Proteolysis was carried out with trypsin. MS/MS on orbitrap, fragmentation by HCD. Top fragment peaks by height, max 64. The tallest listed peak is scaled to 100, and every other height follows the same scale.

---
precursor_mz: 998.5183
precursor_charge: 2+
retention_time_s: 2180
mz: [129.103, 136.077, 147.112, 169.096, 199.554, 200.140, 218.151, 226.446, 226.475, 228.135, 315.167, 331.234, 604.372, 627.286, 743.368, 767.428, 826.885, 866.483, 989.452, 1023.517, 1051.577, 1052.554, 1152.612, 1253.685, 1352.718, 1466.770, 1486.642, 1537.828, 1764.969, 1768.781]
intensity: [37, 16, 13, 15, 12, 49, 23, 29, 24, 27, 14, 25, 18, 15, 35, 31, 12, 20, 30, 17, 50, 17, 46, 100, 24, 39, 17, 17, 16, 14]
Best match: NLSGSANVTTGQVYSSVIAK
Confidence: very high
PTMs: none
Explained intensity: 73%
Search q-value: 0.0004
Annotation: 129.103 y1-18 | 136.077 Y immonium | 147.112 y1 | 200.140 a2 | 218.151 y2 | 228.135 b2 | 315.167 b3 | 331.234 y3 | 604.372 y6 | 743.368 b8 | 767.428 y7 | 866.483 y8 | 1051.577 y10 | 1152.612 y11 | 1253.685 y12 | 1352.718 y13 | 1466.770 y14 | 1537.828 y15